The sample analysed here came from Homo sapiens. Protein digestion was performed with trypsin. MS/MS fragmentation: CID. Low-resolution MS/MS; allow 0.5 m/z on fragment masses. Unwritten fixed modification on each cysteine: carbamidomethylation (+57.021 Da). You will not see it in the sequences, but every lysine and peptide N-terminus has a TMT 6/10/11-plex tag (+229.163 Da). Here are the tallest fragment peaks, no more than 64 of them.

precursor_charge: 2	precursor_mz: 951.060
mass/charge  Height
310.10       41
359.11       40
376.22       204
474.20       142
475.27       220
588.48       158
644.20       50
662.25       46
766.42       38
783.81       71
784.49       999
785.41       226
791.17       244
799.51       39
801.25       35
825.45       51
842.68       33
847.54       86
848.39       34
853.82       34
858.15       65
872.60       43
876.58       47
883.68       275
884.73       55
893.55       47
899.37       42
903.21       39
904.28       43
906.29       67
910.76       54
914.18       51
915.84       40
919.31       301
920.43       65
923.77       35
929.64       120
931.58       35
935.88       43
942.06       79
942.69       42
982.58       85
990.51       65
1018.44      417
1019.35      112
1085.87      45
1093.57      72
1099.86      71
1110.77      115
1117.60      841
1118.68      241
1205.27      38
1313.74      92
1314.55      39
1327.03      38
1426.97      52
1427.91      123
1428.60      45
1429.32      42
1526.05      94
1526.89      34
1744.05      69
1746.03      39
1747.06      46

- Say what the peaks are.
  376.22 y1, 475.27 y2, 588.48 y3, 784.49 y5, 883.68 y6, 982.58 y7, 1110.77 y8, 1427.91 y11, 359.11 b1, 474.20 b2, 662.25 b4, 791.17 b5, 919.31 b6, 1018.44 b7, 1117.60 b8, 1313.74 b10, 766.42 y5-H2O, 1093.57 y8-NH3, 644.20 b4-H2O, 990.51 a7, 1526.05 b12 or y12-NH3, 942.06 precursor-H2O^2+, 785.41 y5 M+1, 884.73 y6 M+1, 920.43 b6 M+1, 1019.35 b7 M+1, 1118.68 b8 M+1, 1314.55 b10 M+1

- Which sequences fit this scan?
  EDTSEQVVPVLVK
Probability correct: 99%

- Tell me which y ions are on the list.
  y1, y2, y3, y5, y6, y7, y8 and y11.